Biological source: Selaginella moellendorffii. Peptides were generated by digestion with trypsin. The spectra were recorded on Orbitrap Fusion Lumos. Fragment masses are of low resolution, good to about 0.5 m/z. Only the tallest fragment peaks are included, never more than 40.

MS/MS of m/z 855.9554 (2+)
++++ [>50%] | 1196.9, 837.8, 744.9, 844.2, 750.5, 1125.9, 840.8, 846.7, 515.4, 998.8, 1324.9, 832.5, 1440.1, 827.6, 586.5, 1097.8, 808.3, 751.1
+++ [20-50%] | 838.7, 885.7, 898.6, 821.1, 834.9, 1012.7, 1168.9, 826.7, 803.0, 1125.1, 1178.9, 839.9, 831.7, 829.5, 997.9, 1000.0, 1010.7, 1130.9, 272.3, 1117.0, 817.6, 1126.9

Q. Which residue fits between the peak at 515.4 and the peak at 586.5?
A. Between the peaks lies a gap of 71.1, matching alanine (A), for which the residue mass is 71.0.

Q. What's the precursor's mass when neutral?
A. From (m/z − 1.00728) × 2 we get 1709.896 Da.

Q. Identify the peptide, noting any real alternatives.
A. SVADAVAVLDAIAGADPR
How sure: very strong, 99%
Competing matches: none

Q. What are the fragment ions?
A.
272.3 y2
515.4 y5
586.5 y6
826.7 b9
885.7 y9
998.8 y10
1000.0 y10 isotope
1012.7 b11
1097.8 y11
1125.9 b12
1126.9 b12 isotope
1168.9 y12
1178.9 b13-H2O
1196.9 b13
1324.9 b15
1440.1 b16

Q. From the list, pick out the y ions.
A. y2, y5, y6, y9, y10, y11 and y12.